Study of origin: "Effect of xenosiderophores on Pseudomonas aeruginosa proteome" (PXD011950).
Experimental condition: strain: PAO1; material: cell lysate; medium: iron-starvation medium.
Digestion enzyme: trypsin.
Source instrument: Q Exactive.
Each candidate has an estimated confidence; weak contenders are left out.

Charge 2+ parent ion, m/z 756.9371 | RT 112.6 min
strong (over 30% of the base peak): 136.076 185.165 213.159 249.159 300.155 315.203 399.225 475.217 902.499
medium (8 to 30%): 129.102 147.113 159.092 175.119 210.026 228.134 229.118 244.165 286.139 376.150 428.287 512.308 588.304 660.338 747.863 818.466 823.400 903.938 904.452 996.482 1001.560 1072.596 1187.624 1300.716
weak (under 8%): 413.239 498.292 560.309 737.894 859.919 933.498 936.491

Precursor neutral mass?
Mass (neutral) 1511.860 Da, computed as (m/z − 1.00728) × 2.

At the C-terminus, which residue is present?
Lysine, i.e. K.

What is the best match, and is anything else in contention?
LVIDAVPDYVIPAK (99%)

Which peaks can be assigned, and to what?
147.113 y1+; 315.203 y3+; 428.287 y4+; 902.499 y8+; 1001.560 y9+; 1072.596 y10+; 1187.624 y11+; 1300.716 y12+; 213.159 b2+; 512.308 b5+; 129.102 y1-H2O+; 185.165 a2+; 229.118 int ID; 286.139 int DAV; 300.155 int IDA; 376.150 int PDY; 399.225 int VIDA; 475.217 int VPDY; 588.304 int PDYVI; 136.076 imm. Y

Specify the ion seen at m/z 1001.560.
At m/z 1001.560: y9+, corresponding to the last 9 residues (VPDYVIPAK), charge 1+.

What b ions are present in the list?
b2 and b5.

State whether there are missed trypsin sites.
It has none.

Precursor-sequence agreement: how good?
The calculated value is m/z 756.9372, and the resulting error is -0.2 ppm.